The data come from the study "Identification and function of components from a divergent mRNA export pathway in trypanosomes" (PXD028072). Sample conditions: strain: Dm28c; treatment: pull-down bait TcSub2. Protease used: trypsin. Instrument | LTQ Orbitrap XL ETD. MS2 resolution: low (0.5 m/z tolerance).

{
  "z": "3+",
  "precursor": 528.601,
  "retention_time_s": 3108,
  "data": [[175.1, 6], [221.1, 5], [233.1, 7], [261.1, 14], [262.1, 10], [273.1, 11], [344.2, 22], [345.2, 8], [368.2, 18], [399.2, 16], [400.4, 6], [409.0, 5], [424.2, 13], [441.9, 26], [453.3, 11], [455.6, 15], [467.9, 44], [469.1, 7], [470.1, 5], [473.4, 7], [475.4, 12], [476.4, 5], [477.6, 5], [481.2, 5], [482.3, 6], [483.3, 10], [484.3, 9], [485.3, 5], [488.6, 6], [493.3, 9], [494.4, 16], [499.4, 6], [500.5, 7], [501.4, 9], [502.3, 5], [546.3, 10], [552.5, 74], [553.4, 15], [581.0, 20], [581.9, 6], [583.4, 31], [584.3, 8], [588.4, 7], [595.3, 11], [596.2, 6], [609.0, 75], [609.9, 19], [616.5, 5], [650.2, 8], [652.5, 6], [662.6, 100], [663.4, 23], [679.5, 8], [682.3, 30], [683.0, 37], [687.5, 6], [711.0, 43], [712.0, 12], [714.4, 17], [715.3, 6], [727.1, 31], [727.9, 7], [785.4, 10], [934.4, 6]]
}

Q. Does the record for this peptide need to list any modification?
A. No, there is none to report.

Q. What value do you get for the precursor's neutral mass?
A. From (m/z − 1.00728) × 3 we get 1582.781 Da.

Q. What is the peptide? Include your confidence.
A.
1) MEYLLPEIGEHPR: 99%

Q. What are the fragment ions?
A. 175.1 (y1) | 233.1 (a2) | 261.1 (b2) | 424.2 (b3) | 441.9 (y11(3+)) | 467.9 (y8(2+)) | 581.0 (y10(2+)) | 588.4 (b10(2+)) | 595.3 (y5) | 596.2 (y5+i) | 662.6 (y11(2+)) | 727.1 (y12(2+)) | 934.4 (y8)

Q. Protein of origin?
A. FHA domain-containing protein (TCDM_09201, V5D6I4), residues 654 to 666.

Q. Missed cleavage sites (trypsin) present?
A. Missed sites: 0.

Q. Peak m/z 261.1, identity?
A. At m/z 261.1: b2, corresponding to the first 2 residues (ME), charge 1+.